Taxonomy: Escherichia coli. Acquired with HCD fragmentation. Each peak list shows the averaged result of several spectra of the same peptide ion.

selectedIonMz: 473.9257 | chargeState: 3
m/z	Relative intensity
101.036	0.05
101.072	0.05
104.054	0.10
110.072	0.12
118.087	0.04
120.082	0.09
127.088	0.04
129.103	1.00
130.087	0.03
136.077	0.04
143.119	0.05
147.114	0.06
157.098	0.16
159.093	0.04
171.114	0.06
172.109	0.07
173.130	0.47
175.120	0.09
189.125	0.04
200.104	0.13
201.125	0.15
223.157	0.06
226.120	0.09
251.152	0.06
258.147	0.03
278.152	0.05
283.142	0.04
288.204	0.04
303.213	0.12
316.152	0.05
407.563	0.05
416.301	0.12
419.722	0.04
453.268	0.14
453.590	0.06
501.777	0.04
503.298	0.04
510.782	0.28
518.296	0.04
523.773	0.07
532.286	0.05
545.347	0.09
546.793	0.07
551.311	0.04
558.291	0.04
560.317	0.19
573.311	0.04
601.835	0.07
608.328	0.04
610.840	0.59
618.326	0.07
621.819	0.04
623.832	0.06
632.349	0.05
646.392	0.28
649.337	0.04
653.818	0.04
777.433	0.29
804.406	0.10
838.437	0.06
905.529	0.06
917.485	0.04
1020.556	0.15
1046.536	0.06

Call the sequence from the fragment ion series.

The 3+ precursor at m/z 473.9257 corresponds to a neutral mass of 1418.755 Da.

y series, C-terminal residue first, counted from water plus a proton (19.018):
y1 147.114: +128.096 = K
y2 303.213: +156.099 = R
y3 416.301: +113.088 = L/I
y4 545.347: +129.046 = E
y5 646.392: +101.045 = T
y6 777.433: +131.041 = M
y7 905.529: +128.096 = K
y8 1020.556: +115.027 = D
The gap from the last y ion to the whole peptide (MH+) is 399.21, which corresponds to residues not identified by this step

Beginning at a proton (1.007), read the b ions from the N-terminus:
b1 101.036: +100.029 = G with the terminal +43.01
b2 200.104: +99.068 = V

From b 200.104, y 1020.556 and the neutral mass: 200.11 = possibly L/I + S, or T + V

From these steps alone: (+43.01)-GV[200.11]DKMTELRK. Each L may be isoleucine.

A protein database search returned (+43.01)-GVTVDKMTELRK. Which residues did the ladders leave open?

The gap of 200.11 is TV, calculated 200.116.
Its calculated mass is 1418.755 Da, and the precursor gives 1418.755.

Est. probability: 0.99
Assigned peaks: {"101.04": "b1", "104.05": "immonium M", "129.10": "y1-H2O", "130.09": "y1-NH3", "147.11": "y1", "172.11": "a2", "173.13": "internal VT-CO", "200.10": "b2", "201.13": "internal VT", "283.14": "b3-H2O", "303.21": "y2", "316.15": "internal TVD", "407.56": "y10 3+", "416.30": "y3", "453.27": "y7 2+", "501.78": "y8-H2O 2+", "510.78": "y8 2+", "545.35": "y4", "551.31": "y9-H2O 2+", "560.32": "y9 2+", "601.84": "y10-H2O 2+", "610.84": "y10 2+", "646.39": "y5", "777.43": "y6", "905.53": "y7", "1020.56": "y8"}